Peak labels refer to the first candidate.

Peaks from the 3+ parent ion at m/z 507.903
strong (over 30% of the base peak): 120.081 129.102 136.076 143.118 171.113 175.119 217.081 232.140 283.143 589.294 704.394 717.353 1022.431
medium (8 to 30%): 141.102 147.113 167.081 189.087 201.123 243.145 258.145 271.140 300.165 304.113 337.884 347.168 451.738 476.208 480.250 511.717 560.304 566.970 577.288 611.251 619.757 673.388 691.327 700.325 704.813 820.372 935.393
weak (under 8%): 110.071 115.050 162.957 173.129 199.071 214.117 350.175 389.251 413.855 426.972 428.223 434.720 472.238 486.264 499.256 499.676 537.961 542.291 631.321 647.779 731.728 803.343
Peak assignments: 175.119 is y1, 577.288 is y3, 691.327 is y4, 820.372 is y5, 935.393 is y6, 1022.431 is y7, 511.717 is y7++, 619.757 is y9++, 704.813 is y11++, 171.113 is b2, 803.343 is y5-NH3, 611.251 is y9-NH3++, 143.118 is a2, 258.145 is GLS internal, 304.113 is SES internal
Interpretation: LGLSESDENC(cam)K(gg)R, probability 99%
Chemical formula: C59H100N20O25S | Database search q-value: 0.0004 | Protein: Ubiquitin carboxyl-terminal hydrolase 24 (Usp24, B1AY13) | Location: 160-171 | Order not shown by the fragments: S4-E5, C10-K11

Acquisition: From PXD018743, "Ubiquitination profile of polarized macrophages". The sample was prepared from Mus musculus. Sample details: material: macrophages; treatment: vehicle (PBS); extract: K-ε-GG ubiquitin remnant peptide enrichment. The peptides come from proteins digested with trypsin. The measurements used Q Exactive as the mass spectrometer and HCD for fragmentation.